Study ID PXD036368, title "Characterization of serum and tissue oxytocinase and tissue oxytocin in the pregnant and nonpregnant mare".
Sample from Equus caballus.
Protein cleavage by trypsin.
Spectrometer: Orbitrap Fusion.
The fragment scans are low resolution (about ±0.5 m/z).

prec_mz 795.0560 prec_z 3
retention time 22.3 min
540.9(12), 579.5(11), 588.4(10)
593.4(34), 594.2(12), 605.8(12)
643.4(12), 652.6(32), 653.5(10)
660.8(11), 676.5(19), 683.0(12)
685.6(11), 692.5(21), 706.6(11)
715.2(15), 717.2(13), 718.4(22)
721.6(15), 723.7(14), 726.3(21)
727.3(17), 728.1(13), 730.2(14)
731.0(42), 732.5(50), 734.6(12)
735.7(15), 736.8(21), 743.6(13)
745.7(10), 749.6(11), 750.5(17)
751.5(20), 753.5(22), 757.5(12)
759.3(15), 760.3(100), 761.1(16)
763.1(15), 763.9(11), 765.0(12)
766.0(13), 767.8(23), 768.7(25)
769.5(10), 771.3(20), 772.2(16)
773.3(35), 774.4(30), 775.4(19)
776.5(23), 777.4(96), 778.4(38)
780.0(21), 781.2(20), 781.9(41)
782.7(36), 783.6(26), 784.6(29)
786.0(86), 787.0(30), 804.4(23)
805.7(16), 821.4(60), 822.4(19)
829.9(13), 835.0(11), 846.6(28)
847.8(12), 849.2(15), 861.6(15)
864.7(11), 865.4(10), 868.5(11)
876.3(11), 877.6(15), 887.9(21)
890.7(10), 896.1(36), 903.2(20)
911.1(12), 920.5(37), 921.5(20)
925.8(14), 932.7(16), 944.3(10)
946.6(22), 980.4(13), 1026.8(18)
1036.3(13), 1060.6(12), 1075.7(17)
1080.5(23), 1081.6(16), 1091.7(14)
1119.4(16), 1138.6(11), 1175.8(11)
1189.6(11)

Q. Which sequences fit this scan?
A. LAQIHIQQQDQC(+57.02)VEVTEESK (0.99)

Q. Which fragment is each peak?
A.
ion	m/z
y7	821.4
b12++	732.5
b13++	781.9
y8	920.5
b15++	896.1
y5	593.4
b11++	652.6
b14++	846.6
y9	1080.5
b7 or y7-NH3	804.4
b16++	946.6
y12++	726.3
y6	692.5
y8 M+1	921.5
b6	676.5
y7 M+1	822.4
b18++	1075.7
y9 M+1	1081.6
b9	1060.6
y15++	911.1
b10++	588.4

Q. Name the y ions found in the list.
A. y5, y6, y7, y8, y9, y12 and y15.

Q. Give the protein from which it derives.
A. Dynactin subunit 3 (DCTN3, F6ZVN7), residues 129 to 148.

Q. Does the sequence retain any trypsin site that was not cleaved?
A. Missed cleavages: none.

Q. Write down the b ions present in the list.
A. b6, b9, b10, b11, b12, b13, b14, b15, b16 and b18.